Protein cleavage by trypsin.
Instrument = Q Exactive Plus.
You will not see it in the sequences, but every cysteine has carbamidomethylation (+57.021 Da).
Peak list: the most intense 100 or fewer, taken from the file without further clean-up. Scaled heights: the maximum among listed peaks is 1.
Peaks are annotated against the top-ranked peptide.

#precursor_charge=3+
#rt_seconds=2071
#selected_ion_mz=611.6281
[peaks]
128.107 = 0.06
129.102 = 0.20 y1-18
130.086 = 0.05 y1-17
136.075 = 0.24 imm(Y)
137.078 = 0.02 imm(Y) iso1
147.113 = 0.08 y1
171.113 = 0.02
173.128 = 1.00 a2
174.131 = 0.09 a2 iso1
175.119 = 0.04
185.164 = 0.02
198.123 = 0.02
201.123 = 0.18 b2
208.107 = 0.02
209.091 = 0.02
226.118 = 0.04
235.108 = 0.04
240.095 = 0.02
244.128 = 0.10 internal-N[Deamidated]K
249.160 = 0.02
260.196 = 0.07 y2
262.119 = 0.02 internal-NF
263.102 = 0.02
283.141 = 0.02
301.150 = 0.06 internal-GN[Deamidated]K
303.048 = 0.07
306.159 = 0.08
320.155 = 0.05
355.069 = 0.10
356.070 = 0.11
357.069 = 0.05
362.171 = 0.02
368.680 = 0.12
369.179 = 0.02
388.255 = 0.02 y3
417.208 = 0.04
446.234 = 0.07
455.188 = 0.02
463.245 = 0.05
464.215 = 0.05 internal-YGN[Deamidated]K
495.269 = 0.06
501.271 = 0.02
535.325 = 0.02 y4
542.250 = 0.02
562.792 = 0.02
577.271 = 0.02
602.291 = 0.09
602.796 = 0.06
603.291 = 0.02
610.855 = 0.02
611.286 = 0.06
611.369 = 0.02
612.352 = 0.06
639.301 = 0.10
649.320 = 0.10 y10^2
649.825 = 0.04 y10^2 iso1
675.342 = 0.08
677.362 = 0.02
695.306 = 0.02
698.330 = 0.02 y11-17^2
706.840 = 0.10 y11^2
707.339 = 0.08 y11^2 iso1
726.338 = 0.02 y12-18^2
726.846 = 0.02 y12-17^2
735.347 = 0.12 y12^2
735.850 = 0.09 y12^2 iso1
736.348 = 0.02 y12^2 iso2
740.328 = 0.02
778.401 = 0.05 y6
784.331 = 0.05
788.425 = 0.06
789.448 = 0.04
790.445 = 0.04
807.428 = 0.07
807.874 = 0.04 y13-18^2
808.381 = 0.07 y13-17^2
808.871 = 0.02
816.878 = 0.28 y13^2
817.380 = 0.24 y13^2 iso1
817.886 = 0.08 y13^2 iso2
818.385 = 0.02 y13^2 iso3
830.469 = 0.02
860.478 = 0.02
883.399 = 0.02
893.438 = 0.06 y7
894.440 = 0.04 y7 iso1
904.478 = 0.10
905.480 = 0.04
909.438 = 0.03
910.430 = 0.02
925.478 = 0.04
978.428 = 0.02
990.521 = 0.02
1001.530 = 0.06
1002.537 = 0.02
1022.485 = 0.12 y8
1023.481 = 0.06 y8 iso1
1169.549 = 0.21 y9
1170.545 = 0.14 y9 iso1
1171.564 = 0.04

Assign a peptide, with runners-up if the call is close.
SIYGN[Deamidated]KFEDENFQLK
Confidence: 99%

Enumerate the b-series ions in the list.
b2.

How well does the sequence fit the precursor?
The computed m/z is 611.6282; the error is therefore -0.2 ppm.